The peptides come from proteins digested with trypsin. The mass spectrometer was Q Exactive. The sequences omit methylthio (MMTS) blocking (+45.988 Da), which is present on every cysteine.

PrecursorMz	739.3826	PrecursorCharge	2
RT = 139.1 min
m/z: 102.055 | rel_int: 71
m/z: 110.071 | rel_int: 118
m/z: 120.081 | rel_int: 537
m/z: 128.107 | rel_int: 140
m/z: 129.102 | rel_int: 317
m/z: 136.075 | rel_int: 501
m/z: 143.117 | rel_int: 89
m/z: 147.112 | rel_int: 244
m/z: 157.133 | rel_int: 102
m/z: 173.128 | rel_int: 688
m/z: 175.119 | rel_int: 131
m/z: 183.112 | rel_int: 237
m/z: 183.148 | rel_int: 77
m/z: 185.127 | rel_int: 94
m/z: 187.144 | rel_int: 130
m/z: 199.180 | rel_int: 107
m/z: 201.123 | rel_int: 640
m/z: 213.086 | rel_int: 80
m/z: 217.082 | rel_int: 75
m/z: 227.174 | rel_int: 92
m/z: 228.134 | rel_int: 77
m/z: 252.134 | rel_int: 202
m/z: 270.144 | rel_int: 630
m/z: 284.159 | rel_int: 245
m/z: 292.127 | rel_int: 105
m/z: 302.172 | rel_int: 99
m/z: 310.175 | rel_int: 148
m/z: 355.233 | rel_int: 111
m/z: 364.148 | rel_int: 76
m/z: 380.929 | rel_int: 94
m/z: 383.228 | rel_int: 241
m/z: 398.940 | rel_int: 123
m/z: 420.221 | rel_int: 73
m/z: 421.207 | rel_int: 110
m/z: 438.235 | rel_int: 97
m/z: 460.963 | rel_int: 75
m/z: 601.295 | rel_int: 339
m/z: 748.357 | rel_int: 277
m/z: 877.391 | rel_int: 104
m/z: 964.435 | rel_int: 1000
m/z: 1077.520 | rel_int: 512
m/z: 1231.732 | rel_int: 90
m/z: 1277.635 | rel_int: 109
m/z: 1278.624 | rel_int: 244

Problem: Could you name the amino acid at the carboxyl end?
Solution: K, lysine.

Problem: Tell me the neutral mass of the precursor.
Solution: Subtract 1.00728 from the m/z and multiply the result by 2: 1476.751 Da.

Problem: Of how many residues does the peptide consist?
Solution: Its length is 12 residues.

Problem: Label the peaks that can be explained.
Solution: 147.112 y1+, 310.175 y2+, 438.235 y3+, 601.295 y4+, 748.357 y5+, 964.435 y7+, 1077.520 y8+, 1277.635 y10+, 201.123 b2+, 129.102 y1-H2O+, 420.221 y3-H2O+, 421.207 y3-NH3+, 183.112 b2-H2O+, 270.144 b3-H2O+, 383.228 b4-H2O+, 173.128 a2+, 199.180 internal-LI-CO, 217.082 internal-SE, 227.174 internal-LI, 284.159 internal-TSL-H2O, 292.127 internal-YQ, 302.172 internal-TSL, 364.148 internal-SEF, 102.055 imm. E, 120.081 imm. F, 136.075 imm. Y

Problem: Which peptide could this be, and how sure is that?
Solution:
  VTSLISEFYQYK: very high, 99%

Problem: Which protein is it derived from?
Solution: Killer toxin-resistance protein 5 (KRE5, P22023), residues 274 to 285.

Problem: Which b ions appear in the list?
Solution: b2.

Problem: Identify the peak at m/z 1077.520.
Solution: m/z 1077.520 is identified as y8+, representing the last 8 residues (ISEFYQYK), charge 1+.